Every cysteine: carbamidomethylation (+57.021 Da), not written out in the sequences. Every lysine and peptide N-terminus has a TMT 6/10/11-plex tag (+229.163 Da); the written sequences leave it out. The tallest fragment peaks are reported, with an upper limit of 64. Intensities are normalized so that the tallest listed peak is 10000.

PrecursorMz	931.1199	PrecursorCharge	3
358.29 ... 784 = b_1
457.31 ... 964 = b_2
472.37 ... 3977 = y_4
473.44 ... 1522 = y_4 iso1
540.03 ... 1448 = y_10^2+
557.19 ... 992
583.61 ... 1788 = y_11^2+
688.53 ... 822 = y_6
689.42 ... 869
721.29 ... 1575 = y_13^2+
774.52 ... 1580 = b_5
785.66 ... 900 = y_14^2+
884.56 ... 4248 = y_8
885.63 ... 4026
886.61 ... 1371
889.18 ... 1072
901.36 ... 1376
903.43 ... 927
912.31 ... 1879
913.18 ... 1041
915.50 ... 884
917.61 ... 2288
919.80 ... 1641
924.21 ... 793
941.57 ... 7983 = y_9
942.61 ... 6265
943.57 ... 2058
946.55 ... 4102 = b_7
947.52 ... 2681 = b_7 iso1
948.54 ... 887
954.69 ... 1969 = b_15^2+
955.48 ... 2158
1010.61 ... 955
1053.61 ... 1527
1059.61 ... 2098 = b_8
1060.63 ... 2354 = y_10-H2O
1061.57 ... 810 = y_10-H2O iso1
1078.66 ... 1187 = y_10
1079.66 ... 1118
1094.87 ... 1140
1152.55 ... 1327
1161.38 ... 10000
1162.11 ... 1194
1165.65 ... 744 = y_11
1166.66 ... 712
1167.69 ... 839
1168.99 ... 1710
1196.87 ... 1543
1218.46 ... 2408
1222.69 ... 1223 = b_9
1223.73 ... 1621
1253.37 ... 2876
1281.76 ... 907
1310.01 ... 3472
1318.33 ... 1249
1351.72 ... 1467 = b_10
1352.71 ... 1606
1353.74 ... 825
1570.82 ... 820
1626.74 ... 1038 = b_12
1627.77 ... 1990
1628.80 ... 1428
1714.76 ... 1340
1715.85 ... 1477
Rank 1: QVSTEGDLYECDSHGPVTDALIR
Match confidence: 99%
Modified residues: only the fixed ones | Monoisotopic mass: 2790.3333 Da | Precursor error: +1.6 ppm | Matched intensity: 39% | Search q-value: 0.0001 | Protein: Zinc finger protein 543 (ZNF543, Q08ER8) | Protein's organism: Homo sapiens | Order taken from the database: S3-E5, G6-D7, C11-D12, P16-V17, T18-D19, A20-R23

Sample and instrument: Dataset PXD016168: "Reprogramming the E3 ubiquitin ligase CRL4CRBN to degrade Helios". Organism of origin: Homo sapiens. Conditions of this sample: run type: fraction series; strain: Jurkat; material: cells; health: T-cell acute lymphoblastic leukemia cell line; time: 4 hours; tmt channels: vehicle (DMSO) x3, ALV1 1 µM, ALV2 1 µM; fraction: 10. Proteins were cut into peptides with trypsin. The instrument was Orbitrap Fusion Lumos, and the fragmentation method was CID. The fragment scans are low resolution (about ±0.5 m/z).